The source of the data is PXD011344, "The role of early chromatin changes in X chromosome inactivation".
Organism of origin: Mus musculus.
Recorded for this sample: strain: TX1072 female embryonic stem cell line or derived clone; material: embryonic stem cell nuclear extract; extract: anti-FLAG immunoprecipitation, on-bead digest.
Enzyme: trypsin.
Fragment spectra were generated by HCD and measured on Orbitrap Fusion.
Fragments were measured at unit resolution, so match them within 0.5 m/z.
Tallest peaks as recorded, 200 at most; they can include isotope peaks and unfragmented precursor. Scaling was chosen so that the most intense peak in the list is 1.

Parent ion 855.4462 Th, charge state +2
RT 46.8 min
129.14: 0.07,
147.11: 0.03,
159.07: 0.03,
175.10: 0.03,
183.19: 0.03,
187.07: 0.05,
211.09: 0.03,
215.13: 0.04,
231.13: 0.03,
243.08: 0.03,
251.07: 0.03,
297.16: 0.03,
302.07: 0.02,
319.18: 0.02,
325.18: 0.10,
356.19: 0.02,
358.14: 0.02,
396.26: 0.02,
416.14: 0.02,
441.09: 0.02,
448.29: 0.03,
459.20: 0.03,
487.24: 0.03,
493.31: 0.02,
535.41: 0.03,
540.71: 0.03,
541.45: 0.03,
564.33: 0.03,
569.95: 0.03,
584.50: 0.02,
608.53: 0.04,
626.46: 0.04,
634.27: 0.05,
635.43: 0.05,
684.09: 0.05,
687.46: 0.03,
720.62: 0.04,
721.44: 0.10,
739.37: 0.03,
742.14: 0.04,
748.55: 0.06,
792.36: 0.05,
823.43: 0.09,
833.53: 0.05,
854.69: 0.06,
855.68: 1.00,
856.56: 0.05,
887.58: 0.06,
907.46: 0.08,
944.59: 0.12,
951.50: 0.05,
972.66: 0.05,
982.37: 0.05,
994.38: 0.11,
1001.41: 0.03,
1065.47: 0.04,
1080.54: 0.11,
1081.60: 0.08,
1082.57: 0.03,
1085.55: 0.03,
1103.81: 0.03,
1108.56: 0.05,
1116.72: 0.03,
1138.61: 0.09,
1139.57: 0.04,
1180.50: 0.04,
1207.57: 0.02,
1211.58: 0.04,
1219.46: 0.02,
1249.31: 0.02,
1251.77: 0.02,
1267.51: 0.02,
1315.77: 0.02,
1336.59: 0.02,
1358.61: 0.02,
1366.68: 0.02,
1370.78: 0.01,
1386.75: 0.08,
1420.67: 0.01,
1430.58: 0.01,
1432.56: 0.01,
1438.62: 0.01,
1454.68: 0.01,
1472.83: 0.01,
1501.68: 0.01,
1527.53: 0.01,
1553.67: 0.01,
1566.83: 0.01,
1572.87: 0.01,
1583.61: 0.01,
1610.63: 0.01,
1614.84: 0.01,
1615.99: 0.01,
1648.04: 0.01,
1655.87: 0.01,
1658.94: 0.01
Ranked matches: {"TLEDLGHGSLSLASGPR": "99%"}
Calculated mass: 1708.8744 Da; Matched intensity: 23%; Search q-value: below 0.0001; Protein: PDZ domain-containing protein 4 (Pdzd4, Q9QY39); Taxon: Mus musculus
Assignments: 175.10 is y(1), 416.14 is y(4), 487.24 is y(5), 687.46 is y(7), 887.58 is y(9), 944.59 is y(10), 1081.60 is y(11), 541.45 is y(11)^2+, 1138.61 is y(12), 569.95 is y(12)^2+, 1251.77 is y(13), 626.46 is y(13)^2+, 1366.68 is y(14), 684.09 is y(14)^2+, 748.55 is y(15)^2+, 215.13 is b(2), 459.20 is b(4), 823.43 is b(8), 1438.62 is b(15), 441.09 is b(4)-H2O, 1420.67 is b(15)-H2O, 187.07 is a(2), 1139.57 is y(12) isotope